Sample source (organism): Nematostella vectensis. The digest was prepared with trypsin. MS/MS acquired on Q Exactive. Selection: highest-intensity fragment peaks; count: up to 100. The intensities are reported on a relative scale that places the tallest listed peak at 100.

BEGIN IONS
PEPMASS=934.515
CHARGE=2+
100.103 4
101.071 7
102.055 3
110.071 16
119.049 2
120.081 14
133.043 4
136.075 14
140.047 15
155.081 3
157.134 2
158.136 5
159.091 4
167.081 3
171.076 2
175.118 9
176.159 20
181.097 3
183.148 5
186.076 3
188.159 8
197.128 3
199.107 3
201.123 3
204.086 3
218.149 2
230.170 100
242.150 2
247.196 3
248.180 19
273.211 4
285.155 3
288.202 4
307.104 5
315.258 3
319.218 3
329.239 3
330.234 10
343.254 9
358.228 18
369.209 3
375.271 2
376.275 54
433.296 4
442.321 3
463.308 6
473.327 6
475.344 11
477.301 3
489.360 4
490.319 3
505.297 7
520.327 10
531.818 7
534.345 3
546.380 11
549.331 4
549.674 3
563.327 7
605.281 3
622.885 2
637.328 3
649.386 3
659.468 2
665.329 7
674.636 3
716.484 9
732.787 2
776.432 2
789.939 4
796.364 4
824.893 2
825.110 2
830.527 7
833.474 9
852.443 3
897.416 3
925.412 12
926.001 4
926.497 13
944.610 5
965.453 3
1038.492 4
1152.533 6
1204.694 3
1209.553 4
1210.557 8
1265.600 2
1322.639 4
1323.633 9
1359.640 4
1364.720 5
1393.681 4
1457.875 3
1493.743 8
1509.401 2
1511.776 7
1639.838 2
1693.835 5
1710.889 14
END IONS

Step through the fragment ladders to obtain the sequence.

Precursor at m/z 934.515 and 2+, hence neutral mass 1867.015 Da.

y ladder as read from the C-terminus, with water plus a proton (19.018) as the base:
y1 376.275: +357.257 = K(+229.16)
y2 475.344: +99.069 = V
y3 546.380: +71.036 = A
y4 659.468: +113.088 = L/I
y5 716.484: +57.016 = G
y6 830.527: +114.043 = N
The gap from the last y ion to the whole peptide (MH+) is 1037.50, which corresponds to a gap, not read here

b series, read from the N-terminus, starting from a proton (1.007):
b1 358.228: +357.221 = Q with the terminal +229.16
b2 505.297: +147.069 = F
b3 665.329: +160.032 = C(+57.02)
b4 796.364: +131.035 = M
b5 925.412: +129.048 = E
b6 1038.492: +113.080 = L/I
b7 1152.533: +114.041 = N
b8 1209.553: +57.020 = G
b9 1322.639: +113.086 = L/I
b10 1393.681: +71.042 = A
From the last b ion up to MH+ less water: 456.33 = possibly K(+229.16) + V (order not shown)

Matched to [TMT6plex]-QFC[Carbamidomethyl]MELNGLAVK[TMT6plex], 1867.010 Da calc. The ladders do not distinguish L from I.

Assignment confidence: 0.99
Peak identities:
immonium Q	101.071
immonium E	102.055
immonium F	120.081
immonium C(cam)	133.043
whole tag	230.170
int GLA	242.150
int LNG	285.155
a1	330.234
b1	358.228
y1	376.275
y2	475.344
a2	477.301
b2	505.297
y3	546.380
a3	637.328
y4	659.468
b3	665.329
y5	716.484
b4	796.364
y6	830.527
a5	897.416
b5	925.412
precursor-NH3 2+	926.001
b6	1038.492
b7	1152.533
b8	1209.553
b9	1322.639
b10	1393.681